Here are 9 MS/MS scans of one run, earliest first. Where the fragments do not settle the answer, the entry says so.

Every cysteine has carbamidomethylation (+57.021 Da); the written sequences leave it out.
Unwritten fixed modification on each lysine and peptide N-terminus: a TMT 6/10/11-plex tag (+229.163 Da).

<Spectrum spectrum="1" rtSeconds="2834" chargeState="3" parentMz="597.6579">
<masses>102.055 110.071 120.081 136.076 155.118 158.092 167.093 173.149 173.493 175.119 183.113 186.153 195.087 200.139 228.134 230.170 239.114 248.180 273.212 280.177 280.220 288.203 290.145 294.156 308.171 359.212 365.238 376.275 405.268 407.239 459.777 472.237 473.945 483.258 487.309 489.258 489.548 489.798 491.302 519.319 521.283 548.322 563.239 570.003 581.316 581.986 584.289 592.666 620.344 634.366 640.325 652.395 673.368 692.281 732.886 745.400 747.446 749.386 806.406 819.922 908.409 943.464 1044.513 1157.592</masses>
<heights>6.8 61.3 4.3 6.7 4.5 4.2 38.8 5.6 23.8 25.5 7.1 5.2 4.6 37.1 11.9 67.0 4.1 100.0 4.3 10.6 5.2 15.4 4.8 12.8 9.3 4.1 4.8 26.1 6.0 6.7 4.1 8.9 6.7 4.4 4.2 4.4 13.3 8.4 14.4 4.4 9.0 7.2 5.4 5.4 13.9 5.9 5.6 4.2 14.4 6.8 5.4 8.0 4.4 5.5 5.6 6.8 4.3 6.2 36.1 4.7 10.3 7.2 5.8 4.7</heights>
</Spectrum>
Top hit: unassigned
Precursor neutral mass: 1789.952 Da

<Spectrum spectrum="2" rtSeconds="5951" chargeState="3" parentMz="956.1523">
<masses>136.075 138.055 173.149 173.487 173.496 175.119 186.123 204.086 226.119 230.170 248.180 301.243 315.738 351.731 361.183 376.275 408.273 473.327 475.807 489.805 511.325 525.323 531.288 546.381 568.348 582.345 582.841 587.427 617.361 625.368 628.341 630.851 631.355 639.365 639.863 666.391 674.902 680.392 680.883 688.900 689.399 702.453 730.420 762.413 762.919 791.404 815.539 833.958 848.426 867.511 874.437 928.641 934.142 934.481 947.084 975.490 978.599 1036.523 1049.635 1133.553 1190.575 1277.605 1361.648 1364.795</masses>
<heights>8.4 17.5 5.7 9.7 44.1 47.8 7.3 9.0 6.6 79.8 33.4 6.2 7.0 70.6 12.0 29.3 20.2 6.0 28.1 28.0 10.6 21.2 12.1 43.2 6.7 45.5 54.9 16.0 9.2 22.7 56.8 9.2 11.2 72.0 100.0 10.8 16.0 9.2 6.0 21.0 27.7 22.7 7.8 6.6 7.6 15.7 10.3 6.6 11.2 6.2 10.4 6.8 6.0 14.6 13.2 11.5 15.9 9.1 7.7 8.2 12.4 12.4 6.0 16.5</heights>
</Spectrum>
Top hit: unidentified
Precursor neutral mass: 2865.435 Da
A peptide near this m/z would explain some peaks: KDLYANNVM[Oxidation]SGGTTM[Oxidation]YPGIADR, charge 3, m/z 955.48; its peaks: 175.119 y1, 361.183 y3, 531.288 y5, 628.341 y6, 702.453 b2, 791.404 y7, 815.539 b3, 978.599 b4, 1049.635 b5

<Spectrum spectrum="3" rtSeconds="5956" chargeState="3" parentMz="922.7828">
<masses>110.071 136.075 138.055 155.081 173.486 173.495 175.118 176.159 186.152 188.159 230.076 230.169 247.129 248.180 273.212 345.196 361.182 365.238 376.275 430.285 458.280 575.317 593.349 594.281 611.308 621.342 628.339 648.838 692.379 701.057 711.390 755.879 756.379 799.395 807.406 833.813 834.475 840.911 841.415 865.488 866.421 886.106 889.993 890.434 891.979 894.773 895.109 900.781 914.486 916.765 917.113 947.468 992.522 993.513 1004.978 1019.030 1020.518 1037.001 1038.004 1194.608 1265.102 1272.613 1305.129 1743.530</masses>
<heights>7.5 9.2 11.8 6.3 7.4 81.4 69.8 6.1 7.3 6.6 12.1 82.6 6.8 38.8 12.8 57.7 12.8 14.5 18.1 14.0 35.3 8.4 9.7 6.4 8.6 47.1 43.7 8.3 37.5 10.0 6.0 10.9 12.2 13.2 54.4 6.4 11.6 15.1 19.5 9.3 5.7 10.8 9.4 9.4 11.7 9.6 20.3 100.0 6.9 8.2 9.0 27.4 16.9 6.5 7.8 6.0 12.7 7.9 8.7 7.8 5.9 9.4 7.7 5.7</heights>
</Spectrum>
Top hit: none found
Precursor neutral mass: 2765.327 Da

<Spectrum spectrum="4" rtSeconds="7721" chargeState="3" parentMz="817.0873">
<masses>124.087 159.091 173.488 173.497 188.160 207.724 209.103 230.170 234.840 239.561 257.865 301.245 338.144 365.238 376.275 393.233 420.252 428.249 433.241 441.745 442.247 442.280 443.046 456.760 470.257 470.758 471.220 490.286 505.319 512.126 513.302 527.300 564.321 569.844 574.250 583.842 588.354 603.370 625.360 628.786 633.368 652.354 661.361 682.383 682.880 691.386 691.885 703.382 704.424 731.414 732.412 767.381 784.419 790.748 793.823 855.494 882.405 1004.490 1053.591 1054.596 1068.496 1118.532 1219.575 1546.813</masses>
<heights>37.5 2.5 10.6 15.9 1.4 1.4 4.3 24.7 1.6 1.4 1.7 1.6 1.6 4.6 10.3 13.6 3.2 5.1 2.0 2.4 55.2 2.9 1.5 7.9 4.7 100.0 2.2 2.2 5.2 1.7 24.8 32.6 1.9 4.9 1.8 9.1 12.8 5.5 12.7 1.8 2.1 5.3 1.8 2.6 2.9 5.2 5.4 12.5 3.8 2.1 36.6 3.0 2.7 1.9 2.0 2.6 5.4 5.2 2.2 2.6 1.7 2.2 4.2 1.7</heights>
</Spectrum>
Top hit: unknown
Precursor neutral mass: 2448.240 Da

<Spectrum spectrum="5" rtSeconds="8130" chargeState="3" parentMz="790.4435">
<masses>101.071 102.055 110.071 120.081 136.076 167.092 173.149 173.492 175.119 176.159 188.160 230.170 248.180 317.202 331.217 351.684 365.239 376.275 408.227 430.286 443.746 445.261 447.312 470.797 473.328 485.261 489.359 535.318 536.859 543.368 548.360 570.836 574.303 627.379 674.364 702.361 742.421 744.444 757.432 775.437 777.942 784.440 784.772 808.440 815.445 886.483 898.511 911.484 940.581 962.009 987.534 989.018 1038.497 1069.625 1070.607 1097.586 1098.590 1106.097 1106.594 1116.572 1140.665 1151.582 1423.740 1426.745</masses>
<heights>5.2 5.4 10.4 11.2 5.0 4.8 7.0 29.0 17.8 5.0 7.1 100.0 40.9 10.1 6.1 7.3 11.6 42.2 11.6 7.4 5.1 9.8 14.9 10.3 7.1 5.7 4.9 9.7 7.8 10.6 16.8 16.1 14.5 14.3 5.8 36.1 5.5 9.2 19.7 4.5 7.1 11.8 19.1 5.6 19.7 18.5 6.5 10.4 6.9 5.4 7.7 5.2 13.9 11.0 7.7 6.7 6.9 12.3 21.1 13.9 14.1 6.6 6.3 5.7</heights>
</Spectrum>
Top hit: QTNEIRGIHMGREEIK (prob. 0.65)
Precursor neutral mass: 2368.309 Da
Explained peaks: 101.071 imm. Q, 102.055 imm. E, 110.071 imm. H, 230.170 cleaved tag, 376.275 y1, 489.359 y2, 674.364 a4, 702.361 b4, 777.942 y11^2, 784.440 precursor-H2O^3, 784.772 precursor-NH3^3, 815.445 b5, 989.018 b15-NH3^2

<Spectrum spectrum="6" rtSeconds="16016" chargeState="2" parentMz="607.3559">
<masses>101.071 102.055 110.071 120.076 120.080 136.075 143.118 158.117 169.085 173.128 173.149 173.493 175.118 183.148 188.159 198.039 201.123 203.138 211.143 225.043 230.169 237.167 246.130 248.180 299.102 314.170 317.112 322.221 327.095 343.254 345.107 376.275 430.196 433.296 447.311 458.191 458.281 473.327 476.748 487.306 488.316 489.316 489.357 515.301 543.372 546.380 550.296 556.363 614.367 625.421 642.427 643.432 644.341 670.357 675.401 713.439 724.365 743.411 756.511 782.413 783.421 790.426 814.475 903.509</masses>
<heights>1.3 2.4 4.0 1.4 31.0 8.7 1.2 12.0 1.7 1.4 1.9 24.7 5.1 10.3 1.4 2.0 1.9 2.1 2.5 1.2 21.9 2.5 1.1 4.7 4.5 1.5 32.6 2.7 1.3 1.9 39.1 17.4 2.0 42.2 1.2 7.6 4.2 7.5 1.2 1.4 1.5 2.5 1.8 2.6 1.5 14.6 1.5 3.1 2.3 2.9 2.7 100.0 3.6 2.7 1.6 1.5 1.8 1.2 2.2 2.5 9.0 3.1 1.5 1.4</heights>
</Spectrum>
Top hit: none found
Precursor neutral mass: 1212.697 Da

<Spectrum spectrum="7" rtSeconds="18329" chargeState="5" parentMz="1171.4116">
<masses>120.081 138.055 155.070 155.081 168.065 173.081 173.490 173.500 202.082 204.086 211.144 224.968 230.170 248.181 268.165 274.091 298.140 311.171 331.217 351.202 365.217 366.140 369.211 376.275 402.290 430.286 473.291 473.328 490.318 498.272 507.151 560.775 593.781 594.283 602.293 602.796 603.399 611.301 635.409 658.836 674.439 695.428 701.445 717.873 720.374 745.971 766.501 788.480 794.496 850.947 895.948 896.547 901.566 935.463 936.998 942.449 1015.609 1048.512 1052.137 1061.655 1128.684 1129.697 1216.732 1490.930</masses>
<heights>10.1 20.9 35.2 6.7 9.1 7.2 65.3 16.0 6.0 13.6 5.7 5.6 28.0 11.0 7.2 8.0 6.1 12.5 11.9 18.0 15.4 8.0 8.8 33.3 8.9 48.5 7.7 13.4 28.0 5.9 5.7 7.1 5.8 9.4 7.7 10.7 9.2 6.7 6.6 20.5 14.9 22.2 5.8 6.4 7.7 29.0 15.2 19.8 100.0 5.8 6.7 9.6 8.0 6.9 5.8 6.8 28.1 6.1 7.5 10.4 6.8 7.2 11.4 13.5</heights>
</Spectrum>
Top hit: none found
Precursor neutral mass: 5852.022 Da
A peptide near this m/z would explain some peaks: TVPPAVPGITFLSGGQSEEEASINLNAINK, charge 3, m/z 1171.31; its peaks: 376.275 y1, 430.286 b2, 490.318 y2, 603.399 y3, 674.439 y4, 695.428 b5, 788.480 y5, 794.496 b6, 901.566 y6, 1015.609 y7, 1061.655 b9

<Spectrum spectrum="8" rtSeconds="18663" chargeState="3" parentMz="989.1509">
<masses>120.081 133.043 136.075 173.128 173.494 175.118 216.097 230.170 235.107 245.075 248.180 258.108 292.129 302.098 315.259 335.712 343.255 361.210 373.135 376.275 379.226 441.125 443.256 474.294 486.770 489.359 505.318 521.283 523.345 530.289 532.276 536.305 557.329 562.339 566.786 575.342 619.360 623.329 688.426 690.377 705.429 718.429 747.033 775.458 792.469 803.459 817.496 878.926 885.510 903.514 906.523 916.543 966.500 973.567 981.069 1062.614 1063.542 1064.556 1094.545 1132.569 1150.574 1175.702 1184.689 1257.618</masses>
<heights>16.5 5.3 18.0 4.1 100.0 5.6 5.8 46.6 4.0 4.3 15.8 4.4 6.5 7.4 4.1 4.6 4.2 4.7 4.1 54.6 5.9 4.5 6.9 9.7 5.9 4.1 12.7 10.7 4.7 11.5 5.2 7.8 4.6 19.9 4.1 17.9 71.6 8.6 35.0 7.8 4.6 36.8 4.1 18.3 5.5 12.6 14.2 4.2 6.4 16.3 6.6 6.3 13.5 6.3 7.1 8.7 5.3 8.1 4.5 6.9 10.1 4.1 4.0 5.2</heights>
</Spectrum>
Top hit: unknown
Precursor neutral mass: 2964.431 Da

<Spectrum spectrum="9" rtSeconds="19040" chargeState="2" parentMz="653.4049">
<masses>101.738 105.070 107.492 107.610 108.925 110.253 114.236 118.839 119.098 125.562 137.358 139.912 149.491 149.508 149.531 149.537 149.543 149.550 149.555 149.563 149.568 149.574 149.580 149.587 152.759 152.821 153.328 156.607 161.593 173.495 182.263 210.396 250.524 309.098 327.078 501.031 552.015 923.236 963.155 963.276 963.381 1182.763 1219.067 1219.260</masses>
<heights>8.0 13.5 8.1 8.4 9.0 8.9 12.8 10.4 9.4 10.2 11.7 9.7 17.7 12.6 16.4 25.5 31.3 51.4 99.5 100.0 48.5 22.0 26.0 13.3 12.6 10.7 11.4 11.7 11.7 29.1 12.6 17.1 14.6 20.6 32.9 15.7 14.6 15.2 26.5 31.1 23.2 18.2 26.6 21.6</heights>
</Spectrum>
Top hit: unassigned
Precursor neutral mass: 1304.795 Da

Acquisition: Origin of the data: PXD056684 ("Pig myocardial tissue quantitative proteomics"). The origin of the sample is Sus scrofa domesticus. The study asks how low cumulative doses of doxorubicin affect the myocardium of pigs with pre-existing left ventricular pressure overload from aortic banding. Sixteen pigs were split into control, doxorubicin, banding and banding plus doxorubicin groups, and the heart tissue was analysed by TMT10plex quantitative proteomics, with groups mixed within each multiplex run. The protease used was trypsin. The instrument was Orbitrap Fusion, and the fragmentation method was HCD.